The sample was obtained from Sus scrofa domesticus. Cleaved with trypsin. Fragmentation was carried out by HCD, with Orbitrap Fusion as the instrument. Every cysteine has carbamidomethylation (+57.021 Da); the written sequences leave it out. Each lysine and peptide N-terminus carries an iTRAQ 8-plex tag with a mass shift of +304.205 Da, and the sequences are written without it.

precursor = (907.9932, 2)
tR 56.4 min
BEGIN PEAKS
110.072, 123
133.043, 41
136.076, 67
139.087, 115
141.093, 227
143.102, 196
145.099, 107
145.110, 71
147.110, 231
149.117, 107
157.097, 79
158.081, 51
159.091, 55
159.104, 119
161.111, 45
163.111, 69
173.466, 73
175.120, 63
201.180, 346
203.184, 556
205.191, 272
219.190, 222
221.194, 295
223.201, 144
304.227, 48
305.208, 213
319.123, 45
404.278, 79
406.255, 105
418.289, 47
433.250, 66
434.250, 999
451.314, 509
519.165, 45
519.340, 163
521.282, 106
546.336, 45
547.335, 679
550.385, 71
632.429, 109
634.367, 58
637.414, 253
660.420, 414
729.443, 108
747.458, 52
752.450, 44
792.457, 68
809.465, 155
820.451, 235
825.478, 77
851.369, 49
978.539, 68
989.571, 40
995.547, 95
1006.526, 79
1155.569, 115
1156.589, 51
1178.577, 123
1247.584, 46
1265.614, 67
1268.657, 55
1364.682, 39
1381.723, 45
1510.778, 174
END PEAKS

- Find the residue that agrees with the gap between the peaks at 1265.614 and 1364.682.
  For a gap of 99.068, the match is valine (V), with residue mass 99.068.

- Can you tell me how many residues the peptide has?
  It has 10 residues.

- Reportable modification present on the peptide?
  Modifications to report: none.

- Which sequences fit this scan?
  ELICWGDSVK (0.99)

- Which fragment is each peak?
  - 451.31: y1
- 550.39: y2
- 637.41: y3
- 752.45: y4
- 809.47: y5
- 995.55: y6
- 1155.57: y7
- 1268.66: y8
- 1381.72: y9
- 434.25: b1
- 547.34: b2
- 660.42: b3
- 820.45: b4
- 1006.53: b5
- 1178.58: b7
- 1265.61: b8
- 1364.68: b9
- 1247.58: b8-H2O
- 406.26: a1
- 519.34: a2
- 632.43: a3
- 792.46: a4
- 978.54: a5
- 519.17: int(CWGD)
- 133.04: Imm-C(cam)
- 159.09: Imm-W

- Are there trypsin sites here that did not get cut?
  None.

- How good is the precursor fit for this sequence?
  The calculated value is m/z 908.0002, and the resulting error is -7.7 ppm.

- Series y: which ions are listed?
  y1, y2, y3, y4, y5, y6, y7, y8 and y9.